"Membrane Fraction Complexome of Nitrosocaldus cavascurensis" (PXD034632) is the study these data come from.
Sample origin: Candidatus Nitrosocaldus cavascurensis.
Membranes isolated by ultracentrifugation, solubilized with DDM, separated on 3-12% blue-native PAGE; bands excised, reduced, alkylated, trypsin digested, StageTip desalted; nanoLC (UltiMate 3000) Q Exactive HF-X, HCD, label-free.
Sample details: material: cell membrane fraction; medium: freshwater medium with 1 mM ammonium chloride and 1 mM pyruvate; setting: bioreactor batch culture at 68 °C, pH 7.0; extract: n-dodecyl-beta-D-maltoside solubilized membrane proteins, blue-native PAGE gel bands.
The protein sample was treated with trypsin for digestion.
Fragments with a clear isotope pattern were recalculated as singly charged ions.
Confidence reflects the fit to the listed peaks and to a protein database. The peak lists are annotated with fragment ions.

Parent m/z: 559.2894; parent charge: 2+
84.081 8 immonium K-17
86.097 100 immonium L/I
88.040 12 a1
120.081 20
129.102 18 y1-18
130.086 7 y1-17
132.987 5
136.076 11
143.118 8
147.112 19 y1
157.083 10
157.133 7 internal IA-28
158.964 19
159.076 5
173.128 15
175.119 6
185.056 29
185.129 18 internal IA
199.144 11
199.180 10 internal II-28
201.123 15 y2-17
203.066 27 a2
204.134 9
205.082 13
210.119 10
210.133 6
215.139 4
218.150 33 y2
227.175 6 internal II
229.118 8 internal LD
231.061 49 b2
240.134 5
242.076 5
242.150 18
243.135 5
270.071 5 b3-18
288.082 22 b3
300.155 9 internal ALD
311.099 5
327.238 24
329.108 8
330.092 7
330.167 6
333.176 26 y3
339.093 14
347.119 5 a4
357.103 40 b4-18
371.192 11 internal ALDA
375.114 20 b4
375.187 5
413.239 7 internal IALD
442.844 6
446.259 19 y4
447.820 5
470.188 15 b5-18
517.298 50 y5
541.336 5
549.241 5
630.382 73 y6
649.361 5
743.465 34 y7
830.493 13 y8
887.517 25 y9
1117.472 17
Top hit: DDGSIIALDAK
Confidence: 0.99
Next best: -
Modifications: none | Elemental formula: C47H80N12O19 | Share of listed intensity explained: 69% | Protein match: Succinyl-CoA ligase (ADP-forming) beta subunit (sucC, A0A2K5AQJ1) | Taxon: Candidatus Nitrosocaldus